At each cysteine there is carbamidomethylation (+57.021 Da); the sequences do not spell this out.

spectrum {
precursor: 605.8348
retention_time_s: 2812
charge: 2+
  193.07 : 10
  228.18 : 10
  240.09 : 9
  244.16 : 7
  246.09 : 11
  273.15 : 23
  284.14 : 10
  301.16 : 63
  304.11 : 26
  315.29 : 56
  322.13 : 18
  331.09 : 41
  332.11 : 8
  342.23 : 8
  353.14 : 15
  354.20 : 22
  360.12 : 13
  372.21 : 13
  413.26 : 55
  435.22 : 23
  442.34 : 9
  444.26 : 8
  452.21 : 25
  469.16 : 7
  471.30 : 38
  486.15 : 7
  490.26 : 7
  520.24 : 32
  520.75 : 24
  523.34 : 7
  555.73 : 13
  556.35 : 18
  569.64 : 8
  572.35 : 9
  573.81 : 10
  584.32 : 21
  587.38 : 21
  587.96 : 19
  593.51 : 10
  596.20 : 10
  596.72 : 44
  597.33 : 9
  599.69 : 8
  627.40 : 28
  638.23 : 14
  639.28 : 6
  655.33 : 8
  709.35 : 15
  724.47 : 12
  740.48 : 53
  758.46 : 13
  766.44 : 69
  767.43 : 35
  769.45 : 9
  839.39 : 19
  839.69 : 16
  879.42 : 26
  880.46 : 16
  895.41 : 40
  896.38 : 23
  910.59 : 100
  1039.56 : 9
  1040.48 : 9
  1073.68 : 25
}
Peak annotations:
228.18 y2-H2O
246.09 y2
273.15 a2
301.16 b2
354.20 b3-H2O
372.21 b3
442.34 y4
471.30 b4
556.35 y5
584.32 b5
596.72 prec-H2O²⁺
627.40 y6
655.33 b6
740.48 y7
769.45 b7
839.69 y8
910.59 y9
1073.68 y10
Peptide: HYAVIANPVAR
P(correct): 0.99
Mods: none
Formula: C55H87N17O14
Precursor error: -5.6 ppm
Share of listed intensity explained: 38%
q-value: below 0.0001
Source protein: Major vault protein (AB1Y20_020887, A0AB34JZD3)
Measured neutral mass: 1209.655 Da
Residues the ladder does not order: P8-V9, A10-R11

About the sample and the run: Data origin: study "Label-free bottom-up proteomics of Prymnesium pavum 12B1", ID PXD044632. The sample derives from Prymnesium parvum. Sample details: strain: 12B1; material: lyophilized cell pellet; extract: tryptic peptides (urea/SDS lysate). Digestion of the proteins employed trypsin. Acquired on Orbitrap Fusion with CID. Fragment tolerance: 0.5 m/z.